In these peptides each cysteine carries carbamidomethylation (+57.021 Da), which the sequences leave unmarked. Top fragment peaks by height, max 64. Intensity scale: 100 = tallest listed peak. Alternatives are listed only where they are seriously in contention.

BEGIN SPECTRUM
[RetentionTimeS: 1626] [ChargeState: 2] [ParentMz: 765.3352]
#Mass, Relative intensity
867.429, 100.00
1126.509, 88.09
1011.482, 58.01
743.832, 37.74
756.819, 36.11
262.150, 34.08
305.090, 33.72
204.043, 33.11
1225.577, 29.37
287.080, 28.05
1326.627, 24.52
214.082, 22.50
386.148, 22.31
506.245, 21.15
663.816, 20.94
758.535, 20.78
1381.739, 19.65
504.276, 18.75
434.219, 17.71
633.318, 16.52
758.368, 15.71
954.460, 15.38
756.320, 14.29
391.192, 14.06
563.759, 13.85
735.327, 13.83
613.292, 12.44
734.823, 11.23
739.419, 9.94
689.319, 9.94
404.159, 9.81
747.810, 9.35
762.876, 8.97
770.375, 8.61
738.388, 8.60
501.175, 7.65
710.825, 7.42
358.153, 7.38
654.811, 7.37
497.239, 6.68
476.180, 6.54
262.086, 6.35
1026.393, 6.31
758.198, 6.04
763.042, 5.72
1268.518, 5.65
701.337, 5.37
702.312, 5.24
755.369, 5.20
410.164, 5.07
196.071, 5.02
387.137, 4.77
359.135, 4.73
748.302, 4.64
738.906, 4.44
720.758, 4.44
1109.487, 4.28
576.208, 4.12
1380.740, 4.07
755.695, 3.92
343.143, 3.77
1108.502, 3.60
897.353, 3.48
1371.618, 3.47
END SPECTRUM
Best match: [Carbamyl]-CTVDGSPHELESR (99%)
PTMs: carbamylation on the N-terminus
Molecular formula: C60H96N20O25S
Precursor mass error: -1.2 ppm
Backbone bonds with an ion: 11 of 12
Protein: Striatin-4 (STRN4, Q9NRL3)
Location: 337-349
Taxon: Homo sapiens
Peaks accounted for: 204.043 b1, 262.150 y2, 287.080 b2-H2O, 305.090 b2, 386.148 b3-H2O, 391.192 y3, 404.159 b3, 434.219 y7(2+), 497.239 y9-H2O(2+), 501.175 b4-H2O, 504.276 y4, 506.245 y9(2+), 563.759 y10(2+), 576.208 b5, 613.292 y11(2+), 633.318 y5, 654.811 y12-H2O(2+), 663.816 y12(2+), 756.819 precursor-NH3(2+), 770.375 y6, 867.429 y7, 897.353 b8, 954.460 y8, 1011.482 y9, 1026.393 b9, 1108.502 y10-H2O, 1109.487 y10-NH3, 1126.509 y10, 1225.577 y11, 1268.518 b11, 1326.627 y12

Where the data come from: In terms of species, the sample is from Homo sapiens. Conditions of this sample: strain: BT-474; material: cultured breast cancer cells; extract: full proteome, hydrophilic strong anion exchange fractionation; fraction: 13. Proteins were digested with trypsin. Fragmented using HCD.